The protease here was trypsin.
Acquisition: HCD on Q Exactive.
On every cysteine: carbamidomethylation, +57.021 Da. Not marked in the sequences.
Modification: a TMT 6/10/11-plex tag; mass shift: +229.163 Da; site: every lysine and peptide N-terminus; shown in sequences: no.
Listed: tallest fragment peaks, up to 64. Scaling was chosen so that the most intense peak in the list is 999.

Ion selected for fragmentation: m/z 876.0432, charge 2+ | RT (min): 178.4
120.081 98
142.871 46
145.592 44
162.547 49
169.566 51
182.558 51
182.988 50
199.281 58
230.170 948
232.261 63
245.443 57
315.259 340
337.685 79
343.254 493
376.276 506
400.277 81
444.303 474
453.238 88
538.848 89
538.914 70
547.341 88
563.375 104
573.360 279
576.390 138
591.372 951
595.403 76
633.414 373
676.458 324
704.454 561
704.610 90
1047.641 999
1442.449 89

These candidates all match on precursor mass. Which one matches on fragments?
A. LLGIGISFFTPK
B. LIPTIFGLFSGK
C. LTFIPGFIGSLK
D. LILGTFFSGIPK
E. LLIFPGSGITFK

Answer: C (LTFIPGFIGSLK). Matches (b and y ions) = 2 for A, 2 for B, 8 for C, 2 for D and 2 for E.

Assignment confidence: confident, 98%
Peak identities: [(376.28, "y1"), (576.39, "y3"), (633.41, "y4"), (1047.64, "y8"), (343.25, "b1"), (444.30, "b2"), (591.37, "b3"), (704.45, "b4"), (573.36, "b3-H2O"), (315.26, "a1"), (563.38, "a3"), (676.46, "a4"), (120.08, "imm F"), (230.17, "intact tag")]